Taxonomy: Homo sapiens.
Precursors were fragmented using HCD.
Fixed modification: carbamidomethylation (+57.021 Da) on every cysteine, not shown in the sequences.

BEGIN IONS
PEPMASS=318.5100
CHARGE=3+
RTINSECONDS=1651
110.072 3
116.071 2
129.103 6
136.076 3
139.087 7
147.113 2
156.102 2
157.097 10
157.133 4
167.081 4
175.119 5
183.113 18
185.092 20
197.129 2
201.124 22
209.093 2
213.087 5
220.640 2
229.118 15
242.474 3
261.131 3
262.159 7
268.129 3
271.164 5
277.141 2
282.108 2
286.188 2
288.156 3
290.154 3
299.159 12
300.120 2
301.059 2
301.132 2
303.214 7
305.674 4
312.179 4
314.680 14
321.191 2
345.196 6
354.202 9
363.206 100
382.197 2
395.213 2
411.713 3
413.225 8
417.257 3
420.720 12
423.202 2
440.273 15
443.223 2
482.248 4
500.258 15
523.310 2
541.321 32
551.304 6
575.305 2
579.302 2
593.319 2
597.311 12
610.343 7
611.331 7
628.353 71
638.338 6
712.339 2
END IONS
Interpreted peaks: 110.072 is imm(H) | 129.103 is y1-H2O | 147.113 is y1 | 157.097 is int. PS-CO | 167.081 is int. PS-H2O | 185.092 is int. PS | 201.124 is a2 | 213.087 is int. DP | 220.640 is y3++ | 229.118 is b2 | 242.474 is y6+++ | 262.159 is y4-H2O++ | 271.164 is y4++ | 282.108 is int. DPS-H2O | 286.188 is y2-NH3 | 300.120 is int. DPS | 303.214 is y2 | 305.674 is y5-H2O++ | 314.680 is y5++ | 354.202 is y6-H2O++ | 363.206 is y6++ | 395.213 is int. THR | 411.713 is y7-H2O++ | 420.720 is y7++ | 423.202 is int. PSTH | 440.273 is y3 | 482.248 is int. STHR | 523.310 is y4-H2O | 541.321 is y4 | 579.302 is int. PSTHR | 610.343 is y5-H2O | 611.331 is y5-NH3 | 628.353 is y5
Ranking:
1) IDPSTHRK, probability 99%
Theoretical neutral mass: 952.5090 Da
Precursor error: -0.9 ppm
Intensity explained: 73%
Source protein: Protein canopy homolog 2 (CNPY2, Q9Y2B0)
Organism: Homo sapiens
Neutral mass: 952.508 Da
Order not shown by the fragments: none